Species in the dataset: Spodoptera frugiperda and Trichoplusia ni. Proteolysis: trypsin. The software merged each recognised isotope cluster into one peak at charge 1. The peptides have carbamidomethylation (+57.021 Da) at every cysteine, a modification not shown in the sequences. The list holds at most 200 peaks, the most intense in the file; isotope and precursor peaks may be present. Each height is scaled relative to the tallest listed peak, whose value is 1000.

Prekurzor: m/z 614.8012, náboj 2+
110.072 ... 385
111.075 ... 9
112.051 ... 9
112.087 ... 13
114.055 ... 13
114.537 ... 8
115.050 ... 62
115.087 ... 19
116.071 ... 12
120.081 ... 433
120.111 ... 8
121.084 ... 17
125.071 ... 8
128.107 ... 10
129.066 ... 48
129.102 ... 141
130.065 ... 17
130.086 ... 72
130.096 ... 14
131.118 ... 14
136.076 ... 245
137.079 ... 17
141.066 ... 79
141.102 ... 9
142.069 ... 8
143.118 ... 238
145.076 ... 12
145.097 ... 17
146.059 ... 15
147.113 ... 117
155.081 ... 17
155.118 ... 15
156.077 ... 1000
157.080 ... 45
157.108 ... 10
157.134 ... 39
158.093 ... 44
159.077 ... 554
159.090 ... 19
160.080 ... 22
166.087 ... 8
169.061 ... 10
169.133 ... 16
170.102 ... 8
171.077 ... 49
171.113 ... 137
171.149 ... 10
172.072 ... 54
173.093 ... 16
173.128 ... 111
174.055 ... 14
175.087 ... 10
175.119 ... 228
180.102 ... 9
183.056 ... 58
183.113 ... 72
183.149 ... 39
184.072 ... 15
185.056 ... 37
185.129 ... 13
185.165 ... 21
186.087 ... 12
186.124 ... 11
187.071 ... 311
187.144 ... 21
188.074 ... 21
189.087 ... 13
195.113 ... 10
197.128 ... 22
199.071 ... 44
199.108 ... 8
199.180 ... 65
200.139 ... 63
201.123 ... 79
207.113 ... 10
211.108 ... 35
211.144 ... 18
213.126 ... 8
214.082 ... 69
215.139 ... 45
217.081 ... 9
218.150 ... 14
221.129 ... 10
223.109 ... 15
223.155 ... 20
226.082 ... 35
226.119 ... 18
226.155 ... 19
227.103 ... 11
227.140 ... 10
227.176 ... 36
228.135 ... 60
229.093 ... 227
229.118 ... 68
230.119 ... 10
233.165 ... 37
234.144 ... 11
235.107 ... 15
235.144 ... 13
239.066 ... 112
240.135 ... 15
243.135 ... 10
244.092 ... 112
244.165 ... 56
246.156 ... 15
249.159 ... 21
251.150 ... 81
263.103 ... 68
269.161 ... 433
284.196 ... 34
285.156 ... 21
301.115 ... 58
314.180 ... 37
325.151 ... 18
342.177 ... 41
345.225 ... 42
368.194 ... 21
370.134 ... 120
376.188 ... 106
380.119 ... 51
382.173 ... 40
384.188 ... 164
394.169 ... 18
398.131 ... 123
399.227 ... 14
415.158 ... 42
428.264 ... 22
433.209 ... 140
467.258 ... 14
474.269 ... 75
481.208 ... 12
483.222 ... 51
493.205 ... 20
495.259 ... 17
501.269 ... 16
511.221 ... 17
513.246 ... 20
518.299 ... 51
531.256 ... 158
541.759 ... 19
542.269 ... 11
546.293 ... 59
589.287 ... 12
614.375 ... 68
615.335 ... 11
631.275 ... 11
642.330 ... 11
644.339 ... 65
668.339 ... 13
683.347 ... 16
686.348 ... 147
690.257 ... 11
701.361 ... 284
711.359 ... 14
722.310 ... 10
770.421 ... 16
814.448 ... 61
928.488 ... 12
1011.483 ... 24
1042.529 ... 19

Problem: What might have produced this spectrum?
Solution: DAGGNLGLFDLH - very high, 99%

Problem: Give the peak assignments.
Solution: 110.072 = H immonium, 111.075 = H immonium isotope, 115.050 = internal-GG, 120.081 = F immonium, 121.084 = F immonium isotope, 129.066 = internal-AG, 143.118 = internal-LG-CO, 156.077 = y1, 157.080 = y1 isotope, 159.077 = a2, 160.080 = a2 isotope, 169.061 = b2-H2O, 171.113 = internal-LG, 172.072 = internal-GN, 186.087 = internal-AGG, 187.071 = b2, 188.074 = b2 isotope, 200.139 = internal-NL-CO, 201.123 = internal-DL-CO, 226.082 = b3-H2O, 228.135 = internal-NL, 229.093 = internal-GGN, 229.118 = internal-DL, 230.119 = internal-DL isotope, 235.107 = internal-FD-CO, 244.092 = b3, 251.150 = y2-H2O, 263.103 = internal-FD, 269.161 = y2, 284.196 = internal-LGL, 285.156 = internal-GNL, 301.115 = b4, 342.177 = y6-H2O 2+, 376.188 = internal-LFD, 384.188 = y3, 398.131 = b5-NH3, 415.158 = b5, 433.209 = internal-GLFD, 513.246 = y4-H2O, 531.256 = y4, 644.339 = y5, 683.347 = y6-H2O, 701.361 = y6, 814.448 = y7, 928.488 = y8, 1042.529 = y10